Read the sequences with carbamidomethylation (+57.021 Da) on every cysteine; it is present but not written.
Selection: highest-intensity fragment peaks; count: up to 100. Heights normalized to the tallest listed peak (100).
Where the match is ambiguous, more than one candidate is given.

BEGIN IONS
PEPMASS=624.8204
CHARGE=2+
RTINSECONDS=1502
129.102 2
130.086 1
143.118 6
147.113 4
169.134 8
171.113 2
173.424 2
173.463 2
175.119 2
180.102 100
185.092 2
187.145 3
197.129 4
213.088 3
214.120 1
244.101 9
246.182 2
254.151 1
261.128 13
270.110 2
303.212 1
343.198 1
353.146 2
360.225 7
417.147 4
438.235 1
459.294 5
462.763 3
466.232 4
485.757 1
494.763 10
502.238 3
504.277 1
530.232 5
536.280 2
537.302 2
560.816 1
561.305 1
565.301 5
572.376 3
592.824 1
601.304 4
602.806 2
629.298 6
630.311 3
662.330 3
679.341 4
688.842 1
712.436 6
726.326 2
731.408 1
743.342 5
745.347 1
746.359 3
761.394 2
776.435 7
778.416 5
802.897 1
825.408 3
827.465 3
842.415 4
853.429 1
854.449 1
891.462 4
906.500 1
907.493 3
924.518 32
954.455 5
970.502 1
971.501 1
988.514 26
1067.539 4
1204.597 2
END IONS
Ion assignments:
y1 +K: 147.113
y2 +V: 246.182
y3 +N: 360.225
y4 +V: 459.294
y5 +L: 572.376
y7 +GM[Oxidation]: 776.435
y8 +D: 891.462
y9 +P: 988.514
y9 2+: 494.763
b2 +LM[Oxidation]: 261.128
b5 +PDG: 530.232
y1-H2O: 129.102
y1-NH3: 130.086
y3-NH3: 343.198
y7-CH4SO: 712.436
y8-CH4SO: 827.465
y9-CH4SO: 924.518
y9-H2O: 970.502
y9-CH4SO 2+: 462.763
y9-H2O 2+: 485.757
b2-CH4SO: 197.129
b5-CH4SO: 466.232
a5: 502.238
precursor-CH4SO 2+: 592.824
int. PDG: 270.110
int. M[Oxidation]PDG: 417.147
int. PDGM[Oxidation]LV: 629.298
y9-H2O M+1: 971.501
Ranking: {"LM[Oxidation]PDGM[Oxidation]LVNVK": "99%"}
Formula: C53H93N13O17S2 | Monoisotopic mass: 1247.6254 Da | Matched intensity: 43% | From protein: YARHG domain-containing protein (HMPREF0397_1238, D5RDF3) | Stretches of unproven order: L1-M2

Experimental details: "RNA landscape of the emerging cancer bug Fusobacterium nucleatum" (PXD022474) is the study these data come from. Organism: Fusobacterium nucleatum subsp. nucleatum ATCC 23726. The sample: strain: ATCC 23726. Peptides were produced with trypsin as the protease. The fragmentation method was HCD, and the measurements were made on Orbitrap Fusion.